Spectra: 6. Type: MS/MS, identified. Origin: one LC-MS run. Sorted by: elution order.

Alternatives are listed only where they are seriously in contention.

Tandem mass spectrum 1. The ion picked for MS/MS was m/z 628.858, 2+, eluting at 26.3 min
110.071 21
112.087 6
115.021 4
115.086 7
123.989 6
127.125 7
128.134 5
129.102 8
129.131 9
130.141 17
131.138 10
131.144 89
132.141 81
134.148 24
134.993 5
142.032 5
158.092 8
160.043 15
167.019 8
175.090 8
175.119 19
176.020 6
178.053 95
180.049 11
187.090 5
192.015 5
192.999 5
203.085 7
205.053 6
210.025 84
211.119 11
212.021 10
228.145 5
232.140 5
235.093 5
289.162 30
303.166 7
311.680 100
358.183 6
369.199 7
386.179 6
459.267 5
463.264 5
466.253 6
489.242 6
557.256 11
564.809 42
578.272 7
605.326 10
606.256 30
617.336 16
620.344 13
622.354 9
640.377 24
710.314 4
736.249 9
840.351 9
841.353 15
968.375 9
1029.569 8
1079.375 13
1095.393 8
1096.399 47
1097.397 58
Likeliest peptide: ARLALDERGQK, probable, 90%
Mods: none | From protein: Syntaxin-binding protein 5 (Stxbp5, Q8K400)
What each peak is: {"617.336": "y5", "1029.569": "y9", "228.145": "b2", "640.377": "b6", "463.264": "b8^2", "129.102": "y1-H2O", "211.119": "b2-NH3", "620.344": "precursor-NH3^2", "112.087": "immonium R-NH3"}

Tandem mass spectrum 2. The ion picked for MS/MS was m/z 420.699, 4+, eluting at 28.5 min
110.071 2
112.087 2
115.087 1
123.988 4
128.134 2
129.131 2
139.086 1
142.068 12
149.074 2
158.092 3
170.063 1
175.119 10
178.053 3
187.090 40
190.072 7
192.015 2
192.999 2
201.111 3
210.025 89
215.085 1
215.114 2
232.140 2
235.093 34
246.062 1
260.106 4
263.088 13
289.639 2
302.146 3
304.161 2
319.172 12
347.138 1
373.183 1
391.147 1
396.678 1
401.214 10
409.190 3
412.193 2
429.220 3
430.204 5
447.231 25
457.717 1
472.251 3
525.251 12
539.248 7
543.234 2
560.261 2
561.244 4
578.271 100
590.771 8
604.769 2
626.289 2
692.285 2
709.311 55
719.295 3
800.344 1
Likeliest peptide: TRDAGC(cam)RPYMAPER, probable, 90%
Mods: carbamidomethylation on C6
What each peak is: {"175.119": "y1", "304.161": "y2", "401.214": "y3", "201.111": "y3^2", "472.251": "y4", "302.146": "y5^2", "373.183": "b3", "409.190": "b7^2", "457.717": "b8^2", "539.248": "b9^2", "604.769": "b10^2", "158.092": "y1-NH3", "800.344": "b7-NH3", "112.087": "immonium R-NH3"}

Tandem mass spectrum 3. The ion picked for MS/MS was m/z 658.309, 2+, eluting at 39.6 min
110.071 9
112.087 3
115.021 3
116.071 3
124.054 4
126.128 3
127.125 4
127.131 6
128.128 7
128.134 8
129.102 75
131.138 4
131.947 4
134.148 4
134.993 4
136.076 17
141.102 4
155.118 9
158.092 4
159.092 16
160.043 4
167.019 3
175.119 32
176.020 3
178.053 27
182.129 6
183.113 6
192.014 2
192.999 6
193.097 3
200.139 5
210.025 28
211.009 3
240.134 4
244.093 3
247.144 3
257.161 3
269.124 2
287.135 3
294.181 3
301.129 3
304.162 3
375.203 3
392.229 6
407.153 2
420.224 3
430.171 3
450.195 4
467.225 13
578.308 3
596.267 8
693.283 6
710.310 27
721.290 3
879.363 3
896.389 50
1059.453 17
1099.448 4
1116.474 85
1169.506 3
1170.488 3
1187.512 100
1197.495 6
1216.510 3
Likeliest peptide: KAGYWNEYER, confident, 99%
Mods: none | From protein: Glutamate receptor 3 (Gria3, Q9Z2W9)
What each peak is: {"175.119": "y1", "304.162": "y2", "467.225": "y3", "596.267": "y4", "710.310": "y5", "896.389": "y6", "1059.453": "y7", "1116.474": "y8", "1187.512": "y9", "200.139": "b2", "257.161": "b3", "420.224": "b4", "158.092": "y1-NH3", "287.135": "y2-NH3", "450.195": "y3-NH3", "693.283": "y5-NH3", "879.363": "y6-NH3", "1099.448": "y8-NH3", "1169.506": "y9-H2O", "1170.488": "y9-NH3", "182.129": "b2-H2O", "183.113": "b2-NH3", "240.134": "b3-NH3", "392.229": "a4", "244.093": "int(NE)", "301.129": "int(WN)", "407.153": "int(NEY)", "430.171": "int(WNE)", "112.087": "immonium R-NH3", "136.076": "immonium Y", "159.092": "immonium W"}

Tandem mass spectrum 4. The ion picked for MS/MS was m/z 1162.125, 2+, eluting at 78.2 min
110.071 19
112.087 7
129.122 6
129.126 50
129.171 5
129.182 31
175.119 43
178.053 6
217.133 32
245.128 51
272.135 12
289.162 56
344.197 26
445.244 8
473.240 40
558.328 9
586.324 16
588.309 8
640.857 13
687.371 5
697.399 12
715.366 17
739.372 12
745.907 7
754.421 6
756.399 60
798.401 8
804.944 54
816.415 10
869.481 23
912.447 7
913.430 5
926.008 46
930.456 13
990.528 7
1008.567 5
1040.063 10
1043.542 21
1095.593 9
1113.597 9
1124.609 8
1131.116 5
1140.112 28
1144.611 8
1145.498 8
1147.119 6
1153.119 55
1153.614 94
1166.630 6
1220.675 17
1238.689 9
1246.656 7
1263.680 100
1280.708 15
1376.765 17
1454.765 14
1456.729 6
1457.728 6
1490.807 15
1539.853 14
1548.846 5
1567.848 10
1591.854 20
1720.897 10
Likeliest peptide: PFVELETNLPASRIPAGLENR, confident, 99%
Mods: none | From protein: D-dopachrome decarboxylase (Ddt, O35215)
What each peak is: {"175.119": "y1", "289.162": "y2", "588.309": "y5", "756.399": "y7", "869.481": "y8", "1280.708": "y12", "640.857": "y12^2", "697.399": "y13^2", "754.421": "y14^2", "804.944": "y15^2", "926.008": "y17^2", "990.528": "y18^2", "1040.063": "y19^2", "1113.597": "y20^2", "245.128": "b2", "344.197": "b3", "473.240": "b4", "586.324": "b5", "715.366": "b6", "816.415": "b7", "930.456": "b8", "1043.542": "b9", "1454.765": "b13", "1567.848": "b14", "272.135": "y2-NH3", "739.372": "y7-NH3", "1008.567": "y9-NH3", "1095.593": "y10-NH3", "1166.630": "y11-NH3", "1263.680": "y12-NH3", "1376.765": "y13-NH3", "1490.807": "y14-NH3", "745.907": "y14-NH3^2", "1591.854": "y15-NH3", "1720.897": "y16-NH3", "798.401": "b7-H2O", "912.447": "b8-H2O", "913.430": "b8-NH3", "217.133": "a2", "445.244": "a4", "558.328": "a5", "687.371": "a6", "1539.853": "a14", "1153.119": "precursor-H2O^2", "1153.614": "precursor-NH3^2", "112.087": "immonium R-NH3"}

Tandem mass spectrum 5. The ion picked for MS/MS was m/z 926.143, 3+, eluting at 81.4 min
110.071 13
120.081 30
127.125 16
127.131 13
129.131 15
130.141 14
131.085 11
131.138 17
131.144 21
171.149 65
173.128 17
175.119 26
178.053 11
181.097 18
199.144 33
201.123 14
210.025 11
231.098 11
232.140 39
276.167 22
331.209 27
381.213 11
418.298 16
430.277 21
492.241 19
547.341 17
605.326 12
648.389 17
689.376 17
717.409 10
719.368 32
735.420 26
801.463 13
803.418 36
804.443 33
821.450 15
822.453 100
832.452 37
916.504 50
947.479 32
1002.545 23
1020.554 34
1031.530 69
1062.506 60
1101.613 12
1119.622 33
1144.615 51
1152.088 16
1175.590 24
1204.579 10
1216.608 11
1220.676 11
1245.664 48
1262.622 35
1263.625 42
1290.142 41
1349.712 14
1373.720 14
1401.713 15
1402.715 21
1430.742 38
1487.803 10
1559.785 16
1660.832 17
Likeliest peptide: VVFEGLRGPGTSSGGLSIDDINLSETR, confident, 99%
Mods: none | From protein: Meprin A subunit beta (Mep1b, Q61847)
What each peak is: {"175.119": "y1", "276.167": "y2", "492.241": "y4", "605.326": "y5", "719.368": "y6", "832.452": "y7", "947.479": "y8", "1062.506": "y9", "1175.590": "y10", "1262.622": "y11", "199.144": "b2", "801.463": "b7", "1401.713": "b15", "171.149": "a2", "1373.720": "a15", "120.081": "immonium F", "1263.625": "y11 isotope", "1402.715": "b15 isotope"}

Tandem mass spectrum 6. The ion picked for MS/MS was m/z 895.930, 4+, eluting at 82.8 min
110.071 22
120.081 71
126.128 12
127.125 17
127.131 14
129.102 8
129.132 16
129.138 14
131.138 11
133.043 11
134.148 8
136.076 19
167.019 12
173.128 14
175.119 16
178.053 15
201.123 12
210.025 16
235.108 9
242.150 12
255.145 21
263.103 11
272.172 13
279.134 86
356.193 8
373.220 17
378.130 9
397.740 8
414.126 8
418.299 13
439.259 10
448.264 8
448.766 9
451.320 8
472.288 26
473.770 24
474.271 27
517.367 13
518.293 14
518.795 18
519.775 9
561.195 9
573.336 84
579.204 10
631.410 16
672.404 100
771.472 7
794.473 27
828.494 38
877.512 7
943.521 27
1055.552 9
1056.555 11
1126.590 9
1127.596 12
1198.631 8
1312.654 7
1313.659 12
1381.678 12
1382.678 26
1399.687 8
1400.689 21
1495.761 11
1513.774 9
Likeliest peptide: FDDNSIQLFGPGIQPHHC(cam)DLTNMDGVVTVTPR, probable, 90%
Mods: carbamidomethylation on C18 | From protein: Afadin (Afdn, Q9QZQ1)
What each peak is: {"175.119": "y1", "272.172": "y2", "373.220": "y3", "472.288": "y4", "573.336": "y5", "672.404": "y6", "771.472": "y7", "828.494": "y8", "943.521": "y9", "263.103": "b2", "378.130": "b3", "579.204": "b5", "255.145": "y2-NH3", "356.193": "y3-NH3", "1056.555": "y10-H2O", "561.195": "b5-H2O", "235.108": "a2", "173.128": "int(SI-CO)", "201.123": "int(SI)", "242.150": "int(IQ)", "110.071": "immonium H", "120.081": "immonium F", "133.043": "immonium C(cam)"}

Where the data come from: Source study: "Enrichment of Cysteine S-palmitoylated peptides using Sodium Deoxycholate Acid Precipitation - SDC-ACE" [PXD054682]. Species in the dataset: Acyrthosiphon pisum and Mus musculus. The study introduces SDC-ACE, an enrichment method for S-palmitoylated peptides based on their co-precipitation with sodium deoxycholate under acidic conditions. It is applied to mouse brain, to six mouse tissues compared by TMTpro labelling, and to brains of diabetic db/db mice versus wild type. Recorded for this sample: material: tissue membrane protein fraction (pooled TMT mix of six tissues); tmt channels: kidney, heart, brain, liver, brown adipose tissue, white adipose tissue (2 replicates each), tissue mixture; extract: SDC-ACE enriched de-palmitoylated peptides; method: TMTpro labelling, high pH RP fractionation, Orbitrap Exploris 480, HCD; fraction: high pH fraction 01. Proteins were proteolysed with trypsin. Tandem mass spectra were obtained by HCD.